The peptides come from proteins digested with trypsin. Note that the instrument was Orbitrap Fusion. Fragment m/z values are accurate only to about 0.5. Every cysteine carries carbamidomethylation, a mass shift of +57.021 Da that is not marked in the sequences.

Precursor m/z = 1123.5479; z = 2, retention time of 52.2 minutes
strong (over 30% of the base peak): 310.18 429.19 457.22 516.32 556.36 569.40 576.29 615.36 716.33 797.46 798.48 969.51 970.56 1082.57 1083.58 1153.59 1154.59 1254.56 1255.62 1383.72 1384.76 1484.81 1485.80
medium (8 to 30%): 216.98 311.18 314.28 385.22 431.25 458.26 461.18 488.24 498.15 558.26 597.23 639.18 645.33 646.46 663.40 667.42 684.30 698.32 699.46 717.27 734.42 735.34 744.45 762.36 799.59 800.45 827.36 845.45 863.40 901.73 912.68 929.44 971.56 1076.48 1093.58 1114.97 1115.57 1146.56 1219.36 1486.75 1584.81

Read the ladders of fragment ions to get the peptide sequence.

The uncharged mass of the precursor at m/z 1123.5479 (2+) is 2245.081 Da.

y series from the C-terminal end, starting value H2O + H+ (19.018):
y2 310.18: +291.16 = a gap, perhaps C(+57.02) + M, or K/Q + Y
y3 457.22: +147.04 = F
y4 556.36: +99.14 = V
y5 684.30: +127.94 = K/Q
y6 797.46: +113.16 = L/I
y7 912.68: +115.22 = D
y8 969.51: +56.83 = G
y9 1082.57: +113.06 = L/I
y10 1153.59: +71.02 = A
y11 1254.56: +100.97 = T
y12 1383.72: +129.16 = E
y13 1484.81: +101.09 = T
From the final y ion to the full peptide (MH+): 761.28 = an unread stretch

In the b series, reading runs from the N-terminus and begins at a proton (1.007):
b(n) 461.18: +460.17 = an unread stretch
b(n) 576.29: +115.11 = D
b(n) 663.40: +87.11 = S
b(n) 762.36: +98.96 = V
b(n) 863.40: +101.04 = T
b(n) 1093.58: +230.18 = a gap, perhaps D + D, or E + T, or M + V

So far the sequence reads [gap 460.17]DSVTETALGDL(K/Q)VF[gap 291.16], with masses in place of the unread parts. L = Leu or Ile.

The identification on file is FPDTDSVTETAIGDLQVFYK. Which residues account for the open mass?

460.17 Da is FPDT, whose residues add up to 460.196.
291.16 Da is YK, whose residues add up to 291.158.
Total: 2245.079 Da calculated, 2245.081 Da from the precursor.

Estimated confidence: near certain
Peak identities: 310.18 y2, 457.22 y3, 458.26 y3 13C, 461.18 b4, 556.36 y4, 558.26 b5-H2O, 576.29 b5, 645.33 b6-H2O, 663.40 b6, 667.42 y5-NH3, 684.30 y5, 744.45 b7-H2O, 762.36 b7, 797.46 y6, 845.45 b8-H2O, 863.40 b8, 912.68 y7, 969.51 y8, 970.56 y8 13C, 1082.57 y9, 1083.58 y9 13C, 1093.58 b10, 1146.56 b11-H2O, 1153.59 y10, 1154.59 y10 13C, 1254.56 y11, 1383.72 y12, 1384.76 y12 13C, 1484.81 y13